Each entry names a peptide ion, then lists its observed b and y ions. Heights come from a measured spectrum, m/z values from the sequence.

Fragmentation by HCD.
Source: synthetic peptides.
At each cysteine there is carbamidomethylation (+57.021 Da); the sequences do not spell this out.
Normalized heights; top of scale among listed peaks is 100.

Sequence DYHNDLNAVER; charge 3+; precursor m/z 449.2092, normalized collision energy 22
-----
(175.119 12) y(1)
(202.119 5) y(3)^2
(237.637 6) y(4)^2
(294.659 10) y(5)^2
(304.162 100) y(2)
(323.117 19) b(5)^2
(351.201 1) y(6)^2
(379.659 6) b(6)^2
(403.230 81) y(3)
(416.156 5) b(3)
(436.680 20) b(7)^2
(472.199 10) b(8)^2
(474.267 83) y(4)
(530.199 7) b(4)
(534.265 2) y(9)^2
(588.310 91) y(5)
(645.226 81) b(5)
(758.310 41) b(6)
(872.353 21) b(7)
(943.390 11) b(8)
-----

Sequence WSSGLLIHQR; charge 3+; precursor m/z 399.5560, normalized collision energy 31
-----
(175.119 19) y(1)
(220.622 24) y(3)^2
(274.119 2) b(2)
(277.164 12) y(4)^2
(303.178 27) y(2)
(333.706 14) y(5)^2
(390.248 5) y(6)^2
(418.759 13) y(7)^2
(440.236 100) y(3)
(462.275 11) y(8)^2
(505.791 8) y(9)^2
(553.320 76) y(4)
(666.405 53) y(5)
(779.489 5) y(6)
(836.510 16) y(7)
-----

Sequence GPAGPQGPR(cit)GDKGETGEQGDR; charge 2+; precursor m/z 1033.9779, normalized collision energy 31
-----
(155.081 4) b(2)
(175.119 44) y(1)
(226.119 3) b(3)
(283.140 13) b(4)
(347.167 5) y(3)
(475.226 25) y(4)
(508.251 26) b(6)
(565.273 23) b(7)
(661.290 14) y(6)
(751.845 5) y(14)^2
(762.338 23) y(7)
(780.356 4) y(15)^2
(892.912 27) y(17)^2
(921.422 46) y(18)^2
(956.941 6) y(19)^2
(991.459 17) b(11)
(1076.497 66) y(10)
(1191.524 6) y(11)
(1248.545 100) y(12)
(1502.683 12) y(14)
(1559.704 7) y(15)
-----